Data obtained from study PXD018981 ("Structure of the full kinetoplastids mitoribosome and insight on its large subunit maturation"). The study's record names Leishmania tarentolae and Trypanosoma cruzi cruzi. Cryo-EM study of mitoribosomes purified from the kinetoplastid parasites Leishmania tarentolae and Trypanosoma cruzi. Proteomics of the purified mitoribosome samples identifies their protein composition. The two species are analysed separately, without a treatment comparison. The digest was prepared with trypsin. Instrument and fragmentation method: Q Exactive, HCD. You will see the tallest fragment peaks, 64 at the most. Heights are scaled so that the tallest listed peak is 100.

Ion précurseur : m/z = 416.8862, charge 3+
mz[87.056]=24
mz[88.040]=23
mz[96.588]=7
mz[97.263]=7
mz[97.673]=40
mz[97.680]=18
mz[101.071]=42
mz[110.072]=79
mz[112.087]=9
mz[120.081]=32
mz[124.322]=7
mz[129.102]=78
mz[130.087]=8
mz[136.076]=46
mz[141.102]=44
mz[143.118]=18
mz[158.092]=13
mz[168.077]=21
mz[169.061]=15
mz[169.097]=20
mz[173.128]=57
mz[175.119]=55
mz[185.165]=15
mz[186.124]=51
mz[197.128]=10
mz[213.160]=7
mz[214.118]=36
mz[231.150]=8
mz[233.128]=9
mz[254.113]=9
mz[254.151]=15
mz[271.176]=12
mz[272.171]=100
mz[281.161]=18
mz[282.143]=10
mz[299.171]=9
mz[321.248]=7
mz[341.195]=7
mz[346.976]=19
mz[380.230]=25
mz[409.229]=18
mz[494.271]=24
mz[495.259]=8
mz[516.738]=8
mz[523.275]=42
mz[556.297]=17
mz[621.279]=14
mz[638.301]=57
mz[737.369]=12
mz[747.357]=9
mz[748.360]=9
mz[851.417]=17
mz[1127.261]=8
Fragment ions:
175.12 → y(1) +R
272.17 → y(2) +P
409.23 → y(3) +H
523.28 → y(4) +N
638.30 → y(5) +D
737.37 → y(6) +V
851.42 → y(7) +N
299.17 → b(3) +QGL
621.28 → y(5)-NH3
168.08 → b(2)-H2O
169.06 → b(2)-NH3
281.16 → b(3)-H2O
282.14 → b(3)-NH3
380.23 → b(4)-H2O
494.27 → b(5)-H2O
495.26 → b(5)-NH3
101.07 → a(1)
158.09 → a(2)
271.18 → a(3)
185.17 → internal LV-CO
186.12 → internal VN-CO
213.16 → internal LV
214.12 → internal VN
87.06 → imm. N
88.04 → imm. D
110.07 → imm. H
112.09 → imm. R-NH3
Proposed sequence: QGLVNVDNHPR
Estimated confidence: 99%
Other contenders: none
Modified residues: none
Theoretical neutral mass: 1247.6371 Da
Mass error: -0.2 ppm
Bond coverage: 8 of 10
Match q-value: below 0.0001
Precursor neutral mass: 1247.637 Da